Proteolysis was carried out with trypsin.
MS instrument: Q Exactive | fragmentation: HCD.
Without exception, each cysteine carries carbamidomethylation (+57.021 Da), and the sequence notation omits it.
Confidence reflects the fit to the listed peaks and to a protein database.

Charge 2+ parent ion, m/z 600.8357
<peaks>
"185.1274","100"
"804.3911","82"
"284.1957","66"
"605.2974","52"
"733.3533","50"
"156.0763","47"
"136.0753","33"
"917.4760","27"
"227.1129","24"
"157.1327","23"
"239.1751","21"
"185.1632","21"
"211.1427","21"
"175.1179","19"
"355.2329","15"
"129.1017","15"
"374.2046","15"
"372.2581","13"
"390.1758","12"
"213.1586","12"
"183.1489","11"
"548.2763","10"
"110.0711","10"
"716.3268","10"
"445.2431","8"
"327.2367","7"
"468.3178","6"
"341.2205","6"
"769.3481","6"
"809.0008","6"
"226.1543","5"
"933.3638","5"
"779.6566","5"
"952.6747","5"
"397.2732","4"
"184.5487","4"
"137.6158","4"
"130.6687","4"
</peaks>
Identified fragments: 175.1179 y1+ +R, 548.2763 y6+, 605.2974 y7+ +G, 733.3533 y8+ +Q, 804.3911 y9+ +A, 917.4760 y10+ +I, 185.1274 b2+ +LA, 284.1957 b3+ +V, 468.3178 b5+ +IA, 716.3268 y8-NH3+, 157.1327 a2+, 185.1632 internal VI-CO, 213.1586 internal VI, 355.2329 internal AVIA
Suggested sequence: LAVIAQGGSASAR
Probability correct: 99%
PTMs: none
Monoisotopic mass: 1199.6622 Da
Precursor error: -4.5 ppm
Neutral mass: 1199.657 Da